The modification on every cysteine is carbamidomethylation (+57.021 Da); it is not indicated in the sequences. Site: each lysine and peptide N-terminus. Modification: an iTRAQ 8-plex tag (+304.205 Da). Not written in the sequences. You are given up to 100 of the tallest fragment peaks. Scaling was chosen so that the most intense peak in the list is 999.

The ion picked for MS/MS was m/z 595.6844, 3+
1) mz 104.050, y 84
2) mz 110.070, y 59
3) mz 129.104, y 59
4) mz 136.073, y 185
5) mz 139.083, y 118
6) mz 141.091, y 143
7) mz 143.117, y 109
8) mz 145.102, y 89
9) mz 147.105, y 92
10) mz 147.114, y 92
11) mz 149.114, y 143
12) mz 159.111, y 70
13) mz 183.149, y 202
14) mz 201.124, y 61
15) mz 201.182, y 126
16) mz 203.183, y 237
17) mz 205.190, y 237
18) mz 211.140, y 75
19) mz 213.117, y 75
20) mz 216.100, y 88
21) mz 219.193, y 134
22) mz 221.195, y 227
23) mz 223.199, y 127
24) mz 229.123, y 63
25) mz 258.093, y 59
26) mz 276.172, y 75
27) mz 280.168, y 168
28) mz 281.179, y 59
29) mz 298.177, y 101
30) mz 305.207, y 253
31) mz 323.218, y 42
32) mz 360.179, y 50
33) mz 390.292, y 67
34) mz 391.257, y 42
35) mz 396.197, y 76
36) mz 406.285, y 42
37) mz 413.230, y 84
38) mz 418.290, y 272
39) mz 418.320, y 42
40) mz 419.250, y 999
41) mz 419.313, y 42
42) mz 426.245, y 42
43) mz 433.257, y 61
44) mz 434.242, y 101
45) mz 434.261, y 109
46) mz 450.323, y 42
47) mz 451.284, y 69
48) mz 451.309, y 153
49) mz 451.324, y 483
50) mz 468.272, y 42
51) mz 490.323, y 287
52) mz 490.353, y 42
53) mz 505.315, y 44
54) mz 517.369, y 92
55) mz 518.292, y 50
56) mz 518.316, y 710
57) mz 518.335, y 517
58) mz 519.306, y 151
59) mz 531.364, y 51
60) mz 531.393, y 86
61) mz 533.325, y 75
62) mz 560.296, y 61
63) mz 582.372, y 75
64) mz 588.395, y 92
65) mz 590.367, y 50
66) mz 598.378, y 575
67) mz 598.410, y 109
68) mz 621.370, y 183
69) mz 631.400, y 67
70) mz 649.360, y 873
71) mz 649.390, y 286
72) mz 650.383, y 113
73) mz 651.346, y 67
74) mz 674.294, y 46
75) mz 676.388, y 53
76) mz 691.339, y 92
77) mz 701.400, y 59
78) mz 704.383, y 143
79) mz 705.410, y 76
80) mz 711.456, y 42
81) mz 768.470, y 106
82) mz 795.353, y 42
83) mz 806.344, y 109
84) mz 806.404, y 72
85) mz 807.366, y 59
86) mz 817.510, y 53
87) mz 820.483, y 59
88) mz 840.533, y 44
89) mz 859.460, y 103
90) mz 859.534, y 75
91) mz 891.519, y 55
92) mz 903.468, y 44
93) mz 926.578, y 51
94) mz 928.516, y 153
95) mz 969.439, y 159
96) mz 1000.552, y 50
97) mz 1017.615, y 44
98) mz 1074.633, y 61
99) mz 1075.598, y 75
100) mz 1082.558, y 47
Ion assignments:
ion	m/z
y1 +K	451.324
y2 +F	598.378
y3 +L	711.456
y4 +G	768.470
y6 +SA	926.578
b1 +N	419.250
b2 +V	518.316
b3 +M	649.360
b6-H2O	928.516
b7-NH3	1000.552
a1	391.257
a2	490.323
a3	621.370
imm. M	104.050
whole tag	305.207
Suggested sequence: NVMPLSAGLFK
Conf.: 98%
Molecular formula: C68[13C]14H137N19[15N]2O20S
Precursor mass error: -9.3 ppm
Explained intensity: 37%
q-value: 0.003
Organism: Felis catus
Neutral mass: 1784.031 Da

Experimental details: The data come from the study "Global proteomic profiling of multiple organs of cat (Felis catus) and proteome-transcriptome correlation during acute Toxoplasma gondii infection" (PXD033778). The sample was sourced from Felis catus. Protease: trypsin. The experiment used TripleTOF 5600 as its mass spectrometer.